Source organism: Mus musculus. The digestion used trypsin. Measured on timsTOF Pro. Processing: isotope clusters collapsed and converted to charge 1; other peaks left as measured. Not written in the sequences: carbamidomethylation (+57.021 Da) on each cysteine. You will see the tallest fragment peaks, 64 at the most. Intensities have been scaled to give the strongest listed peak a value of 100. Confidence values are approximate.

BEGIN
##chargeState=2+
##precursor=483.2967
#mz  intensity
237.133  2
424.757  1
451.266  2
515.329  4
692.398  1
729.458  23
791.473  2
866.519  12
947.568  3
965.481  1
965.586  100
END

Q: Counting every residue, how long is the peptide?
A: Residues: 7.

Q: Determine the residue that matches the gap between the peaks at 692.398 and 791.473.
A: It works out to 99.075, which fits valine (V) (residue mass 99.068).

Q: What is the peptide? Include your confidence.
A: VHK(hib)QLVR
Conf.: 90%

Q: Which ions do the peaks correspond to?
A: 237.133 (b2); 451.266 (b3); 515.329 (y4); 692.398 (b5); 729.458 (y5); 791.473 (b6); 866.519 (y6); 965.586 (precursor)

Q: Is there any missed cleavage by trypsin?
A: Zero.

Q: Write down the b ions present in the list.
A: b2, b3, b5 and b6.

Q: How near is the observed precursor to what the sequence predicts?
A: Referenced to the computed m/z of 483.2982, the error is -3.1 ppm.

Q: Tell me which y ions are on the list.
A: y4, y5 and y6.